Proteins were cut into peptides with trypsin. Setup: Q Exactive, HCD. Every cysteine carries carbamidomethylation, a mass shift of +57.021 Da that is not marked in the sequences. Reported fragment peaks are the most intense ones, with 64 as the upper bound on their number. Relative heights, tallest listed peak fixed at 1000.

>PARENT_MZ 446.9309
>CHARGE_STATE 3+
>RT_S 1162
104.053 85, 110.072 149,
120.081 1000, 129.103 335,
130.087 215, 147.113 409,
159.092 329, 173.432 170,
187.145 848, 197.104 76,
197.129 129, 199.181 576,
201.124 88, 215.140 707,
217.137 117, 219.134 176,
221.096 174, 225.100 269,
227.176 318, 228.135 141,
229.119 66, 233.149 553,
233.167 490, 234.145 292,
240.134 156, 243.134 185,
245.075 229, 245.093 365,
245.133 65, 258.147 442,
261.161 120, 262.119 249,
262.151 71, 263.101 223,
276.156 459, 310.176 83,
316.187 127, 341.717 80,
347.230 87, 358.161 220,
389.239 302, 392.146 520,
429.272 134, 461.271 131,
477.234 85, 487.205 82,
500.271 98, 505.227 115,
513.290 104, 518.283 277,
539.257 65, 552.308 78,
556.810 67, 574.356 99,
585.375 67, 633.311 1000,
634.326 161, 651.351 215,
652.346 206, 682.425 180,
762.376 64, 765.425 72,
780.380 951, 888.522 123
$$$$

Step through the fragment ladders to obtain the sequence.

Since the precursor at m/z 446.9309 has charge 3+, its neutral mass is 1337.771 Da.

From a start of water plus a proton (19.018), the y ions read from the C-terminal end:
y1 147.113: +128.095 = K
y2 234.145: +87.032 = S
y3 347.230: +113.085 = L/I
y4 461.271: +114.041 = N
y5 574.356: +113.085 = L/I
y? 888.522: +314.166 = a gap that could be K + W
Final y -> MH+: 450.26 = unidentified residues

The b-ion series, read from the N-terminus, with a start of 1.007 (one proton):
b2 227.176: +226.169 = a gap consistent with L/I + L/I
b? 652.346: +425.170 = unidentified residues
b? 765.425: +113.079 = L/I

Between the cleavages of b 227.176 and y 888.522, by the precursor mass: 224.09 = a gap that could be H + S
Between the cleavages of b 652.346 and y 888.522, by the precursor mass: 201.08 = a gap that could be N + S

Reading, N- to C-terminus: (226.169 Da)(224.09 Da)(201.08 Da)LLNLSK (unresolved stretches are given as masses). L = Leu or Ile.

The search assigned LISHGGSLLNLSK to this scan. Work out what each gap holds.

LI weighs 226.168, for the gap of 226.169.
SH weighs 224.091, for the gap of 224.09.
GGS weighs 201.075, for the gap of 201.08.
Whole peptide: calculated 1337.767 Da, measured 1337.771.

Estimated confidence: confident
Fragment annotation: y1 at 147.113, y2 at 234.145, y3 at 347.230, y4 at 461.271, y5 at 574.356, y9 at 888.522, y10^2 at 513.290, y11^2 at 556.810, b2 at 227.176, b7 at 652.346, b8 at 765.425, y1-H2O at 129.103, y1-NH3 at 130.087, b7-H2O at 634.326, a2 at 199.181, immonium H at 110.072